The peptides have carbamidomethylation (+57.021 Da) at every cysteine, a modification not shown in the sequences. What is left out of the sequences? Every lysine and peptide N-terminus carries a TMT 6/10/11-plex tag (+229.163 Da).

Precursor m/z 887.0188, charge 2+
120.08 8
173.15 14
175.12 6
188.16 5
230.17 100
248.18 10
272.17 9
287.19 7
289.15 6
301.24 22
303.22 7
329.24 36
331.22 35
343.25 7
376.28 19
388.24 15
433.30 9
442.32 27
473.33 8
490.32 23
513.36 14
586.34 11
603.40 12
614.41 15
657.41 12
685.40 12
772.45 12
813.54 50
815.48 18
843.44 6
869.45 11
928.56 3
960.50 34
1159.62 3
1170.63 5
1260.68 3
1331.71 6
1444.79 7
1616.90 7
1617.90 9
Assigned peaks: 376.28 [y1 +K]; 433.30 [y2 +G]; 490.32 [y3 +G]; 603.40 [y4 +L]; 813.54 [y6 +PL]; 928.56 [y7 +D]; 1260.68 [y10 +TAC]; 1331.71 [y11 +A]; 1444.79 [y12 +L]; 329.24 [b1 +V]; 442.32 [b2 +L]; 513.36 [b3 +A]; 614.41 [b4 +T]; 960.50 [b7 +ACD]; 1170.63 [b9 +PL]; 301.24 [a1]; 230.17 [intact tag]
Proposed peptide: VLATACDPLLGGK (confident)
Chemical formula: C73[13C]8H139N17[15N]2O22S; Error: -2.3 ppm; Explained intensity: 62%; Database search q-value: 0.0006; Stretches of unproven order: A5-C6, P8-L9

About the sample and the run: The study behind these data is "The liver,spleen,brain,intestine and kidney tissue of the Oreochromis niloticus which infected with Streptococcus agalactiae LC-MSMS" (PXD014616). The sample was taken from Oreochromis niloticus niloticus. Conditions of this sample: fraction: 5. Protein digestion was performed with trypsin. Instrument = Q Exactive; fragmentation = HCD.